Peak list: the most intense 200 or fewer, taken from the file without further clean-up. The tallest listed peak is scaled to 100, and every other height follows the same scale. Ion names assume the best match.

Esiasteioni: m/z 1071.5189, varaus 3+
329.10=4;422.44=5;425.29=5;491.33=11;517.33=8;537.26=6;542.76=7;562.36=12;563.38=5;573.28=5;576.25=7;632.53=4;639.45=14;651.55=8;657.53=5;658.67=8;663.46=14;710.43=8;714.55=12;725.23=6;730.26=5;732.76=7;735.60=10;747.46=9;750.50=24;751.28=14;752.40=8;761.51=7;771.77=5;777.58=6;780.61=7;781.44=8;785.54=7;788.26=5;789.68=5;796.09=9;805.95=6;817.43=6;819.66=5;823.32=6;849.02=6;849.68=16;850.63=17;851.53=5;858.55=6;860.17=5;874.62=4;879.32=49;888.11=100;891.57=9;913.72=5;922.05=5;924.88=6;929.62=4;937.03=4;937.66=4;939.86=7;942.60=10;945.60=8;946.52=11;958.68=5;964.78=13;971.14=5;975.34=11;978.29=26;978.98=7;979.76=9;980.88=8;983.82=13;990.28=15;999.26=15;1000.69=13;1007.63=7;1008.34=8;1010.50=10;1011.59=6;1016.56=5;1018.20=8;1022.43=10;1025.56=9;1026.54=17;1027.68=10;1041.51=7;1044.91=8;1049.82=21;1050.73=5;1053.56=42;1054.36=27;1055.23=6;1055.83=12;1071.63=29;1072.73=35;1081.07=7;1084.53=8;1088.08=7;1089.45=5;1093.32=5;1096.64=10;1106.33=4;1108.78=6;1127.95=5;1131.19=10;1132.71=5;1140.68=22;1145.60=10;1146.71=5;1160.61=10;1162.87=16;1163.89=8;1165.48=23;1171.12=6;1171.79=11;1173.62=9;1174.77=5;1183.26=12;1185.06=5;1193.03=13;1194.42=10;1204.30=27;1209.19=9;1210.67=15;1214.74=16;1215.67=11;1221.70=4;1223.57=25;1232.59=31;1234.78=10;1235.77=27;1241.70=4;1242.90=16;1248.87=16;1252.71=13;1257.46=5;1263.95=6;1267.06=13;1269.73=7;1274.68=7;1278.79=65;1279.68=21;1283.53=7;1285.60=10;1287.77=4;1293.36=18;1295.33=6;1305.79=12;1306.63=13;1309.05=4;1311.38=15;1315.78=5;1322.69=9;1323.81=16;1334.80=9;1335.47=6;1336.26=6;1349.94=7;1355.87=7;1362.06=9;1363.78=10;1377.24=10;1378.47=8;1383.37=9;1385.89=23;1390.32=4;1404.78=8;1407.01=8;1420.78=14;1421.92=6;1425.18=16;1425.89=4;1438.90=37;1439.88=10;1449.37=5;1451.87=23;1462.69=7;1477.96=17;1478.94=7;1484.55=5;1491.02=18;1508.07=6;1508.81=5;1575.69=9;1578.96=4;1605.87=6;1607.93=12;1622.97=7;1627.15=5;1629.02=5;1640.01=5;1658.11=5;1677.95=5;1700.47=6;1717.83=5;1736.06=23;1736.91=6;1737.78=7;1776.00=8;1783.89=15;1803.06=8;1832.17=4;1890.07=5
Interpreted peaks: {"491.33": "y5", "562.36": "y6 +A", "663.46": "y7 +T", "750.50": "y8 +S", "849.68": "y9 +V", "1049.82": "y11 +AE", "1234.78": "y13 +AN", "1363.78": "y14 +E", "1477.96": "y15 +N", "796.09": "y16²⁺ +I", "1677.95": "y17 +S", "888.11": "y18²⁺ +P", "1890.07": "y19 +D", "945.60": "y19²⁺", "1278.79": "y25²⁺", "1335.47": "y26²⁺ +I", "1385.89": "y27²⁺ +T", "657.53": "b6", "1160.61": "b11", "1323.81": "b12 +Y", "1438.90": "b13 +D", "1622.97": "b15 +PS", "1736.06": "b16 +I", "990.28": "b18²⁺ +NE", "1362.06": "b26²⁺", "879.32": "y18-H2O²⁺", "942.60": "b9-NH3", "1305.79": "b12-H2O", "1420.78": "b13-H2O", "563.38": "y6 isotope", "1050.73": "y11 isotope", "1439.88": "b13 isotope", "1478.94": "y15 isotope", "1736.91": "b16 isotope"}
Top candidate: DLTLTINTSNSYDPSINEANAEVSTASGLSK (0.99)
PTMs: none; Precursor mass error: -0.6 ppm; Share of listed intensity explained: 27%; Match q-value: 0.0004; Source protein: Ig-like domain (Group 3) (SAMN02745229_03264, A0A1M6C3D4); Residues: 477-507; Species: Butyrivibrio fibrisolvens; Observed mass: 3211.535 Da; Residues whose order the peaks leave open: D1-L4, N7-S11, A19-N20, A21-E22, S27-K31

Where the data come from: The digestion used trypsin. Precursors were fragmented using CID. Fragment masses are of low resolution, good to about 0.5 m/z.